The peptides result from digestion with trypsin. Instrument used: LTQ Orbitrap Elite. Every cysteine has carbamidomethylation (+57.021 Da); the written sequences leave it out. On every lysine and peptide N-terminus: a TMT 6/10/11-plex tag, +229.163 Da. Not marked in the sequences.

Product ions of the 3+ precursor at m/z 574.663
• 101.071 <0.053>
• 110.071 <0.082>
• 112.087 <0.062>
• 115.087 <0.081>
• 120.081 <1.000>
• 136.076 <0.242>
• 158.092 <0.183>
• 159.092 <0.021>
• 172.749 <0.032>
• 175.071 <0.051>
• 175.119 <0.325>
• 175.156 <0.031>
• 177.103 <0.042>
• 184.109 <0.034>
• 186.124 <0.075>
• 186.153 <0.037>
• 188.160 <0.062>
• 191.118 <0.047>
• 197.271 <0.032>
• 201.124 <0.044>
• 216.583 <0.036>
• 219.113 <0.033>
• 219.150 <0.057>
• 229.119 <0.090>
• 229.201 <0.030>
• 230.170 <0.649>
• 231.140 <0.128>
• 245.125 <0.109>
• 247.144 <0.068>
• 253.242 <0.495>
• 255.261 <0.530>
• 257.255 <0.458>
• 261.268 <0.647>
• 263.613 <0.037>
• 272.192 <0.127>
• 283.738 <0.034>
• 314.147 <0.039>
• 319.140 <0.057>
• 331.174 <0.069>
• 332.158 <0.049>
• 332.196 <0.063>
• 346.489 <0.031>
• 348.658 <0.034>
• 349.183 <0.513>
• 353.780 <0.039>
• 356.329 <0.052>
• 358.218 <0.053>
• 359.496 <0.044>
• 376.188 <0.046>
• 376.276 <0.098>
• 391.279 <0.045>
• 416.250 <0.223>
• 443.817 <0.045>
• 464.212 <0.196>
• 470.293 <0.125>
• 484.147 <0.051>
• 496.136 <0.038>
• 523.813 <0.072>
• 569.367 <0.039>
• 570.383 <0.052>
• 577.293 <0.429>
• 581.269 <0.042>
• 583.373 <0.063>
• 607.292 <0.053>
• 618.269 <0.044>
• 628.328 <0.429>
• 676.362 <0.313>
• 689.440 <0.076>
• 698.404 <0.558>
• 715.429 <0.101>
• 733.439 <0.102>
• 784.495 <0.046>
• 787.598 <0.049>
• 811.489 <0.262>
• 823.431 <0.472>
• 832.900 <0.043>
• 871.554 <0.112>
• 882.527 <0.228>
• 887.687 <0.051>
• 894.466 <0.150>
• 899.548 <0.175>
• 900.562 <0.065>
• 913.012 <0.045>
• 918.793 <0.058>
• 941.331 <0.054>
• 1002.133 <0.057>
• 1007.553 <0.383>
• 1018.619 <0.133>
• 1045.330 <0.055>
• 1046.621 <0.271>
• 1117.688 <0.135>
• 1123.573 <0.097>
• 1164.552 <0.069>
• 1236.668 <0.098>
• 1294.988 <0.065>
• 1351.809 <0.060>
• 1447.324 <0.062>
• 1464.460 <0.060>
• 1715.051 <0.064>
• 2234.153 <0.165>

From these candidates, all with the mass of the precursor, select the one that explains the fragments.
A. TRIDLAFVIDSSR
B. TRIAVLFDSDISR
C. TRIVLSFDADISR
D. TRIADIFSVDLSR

Chosen: A (TRIDLAFVIDSSR).

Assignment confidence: confident
Fragment assignments: 112.09 (immonium R-NH3) | 120.08 (immonium F) | 158.09 (y1-NH3) | 175.07 (SS internal) | 175.12 (y1) | 191.12 (AF-CO internal) | 201.12 (ID-CO internal) | 219.11 (AF internal) | 219.15 (FV-CO internal) | 229.12 (ID internal) | 230.17 (tag ion) | 245.13 (y2-NH3) | 247.14 (FV internal) | 331.17 (y3-H2O) | 332.16 (y3-NH3) | 332.20 (LAF internal) | 349.18 (y3) | 358.22 (b4++) | 464.21 (y4) | 470.29 (b2-NH3) | 523.81 (b7++) | 577.29 (y5) | 583.37 (b3-NH3) | 676.36 (y6) | 698.40 (b4-NH3) | 715.43 (b4) | 811.49 (b5-NH3) | 823.43 (y7) | 871.55 (a6) | 882.53 (b6-NH3) | 894.47 (y8) | 899.55 (b6) | 1007.55 (y9) | 1018.62 (a7) | 1046.62 (b7)